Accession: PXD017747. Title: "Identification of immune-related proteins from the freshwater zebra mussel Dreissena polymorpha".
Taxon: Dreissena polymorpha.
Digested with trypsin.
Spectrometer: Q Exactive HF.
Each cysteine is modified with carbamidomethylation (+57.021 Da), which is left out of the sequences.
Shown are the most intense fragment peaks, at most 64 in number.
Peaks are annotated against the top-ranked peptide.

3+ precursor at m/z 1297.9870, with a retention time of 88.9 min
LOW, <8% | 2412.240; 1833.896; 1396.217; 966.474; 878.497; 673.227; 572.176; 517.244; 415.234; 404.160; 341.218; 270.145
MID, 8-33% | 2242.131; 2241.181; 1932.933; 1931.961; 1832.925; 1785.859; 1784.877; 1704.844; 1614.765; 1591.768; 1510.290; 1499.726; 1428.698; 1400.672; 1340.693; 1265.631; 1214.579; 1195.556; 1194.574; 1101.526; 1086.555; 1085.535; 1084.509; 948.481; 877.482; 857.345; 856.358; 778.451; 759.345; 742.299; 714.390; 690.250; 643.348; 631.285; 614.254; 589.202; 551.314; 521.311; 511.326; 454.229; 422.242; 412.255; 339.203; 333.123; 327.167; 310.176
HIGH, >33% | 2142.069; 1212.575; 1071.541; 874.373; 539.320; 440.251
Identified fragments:
y(2)	310.18
y(4)	551.31
y(5)	714.39
y(7)	948.48
y(8)	1085.54
y(9)	1214.58
y(10)	1400.67
y(11)	1499.73
y(12)	1614.77
y(14)	1784.88
y(15)	1931.96
y(15)^2+	966.47
y(17)	2142.07
y(17)^2+	1071.54
y(18)	2241.18
y(23)^2+	1340.69
b(5)	517.24
b(6)	631.29
b(7)	759.35
b(8)	874.37
b(10)	1084.51
b(11)	1212.58
y(24)-NH3^2+	1396.22
b(6)-NH3	614.25
b(8)-H2O	856.36
b(8)-NH3	857.35
b(11)-H2O	1194.57
b(11)-NH3	1195.56
int. PTA	270.15
int. QPT	327.17
int. ATC	333.12
int. PLQ	339.20
int. AGLV	341.22
int. ATCA	404.16
int. PLFG	415.23
int. LQPT	440.25
int. QDPL	454.23
int. PTAGLV	539.32
int. PLFGID	643.35
Likeliest peptide: IATCANQDPLQPTAGLVPLFGIDVWEHAYYLQYK (prob. 0.99)
Formula: C181H267N43O51S; Matched intensity: 72%; Backbone bonds with an ion: 19 of 33; Source protein: Superoxide dismutase (DPMN_013072, A0A9D4N6P8); Organism: Dreissena polymorpha; Measured neutral mass: 3890.939 Da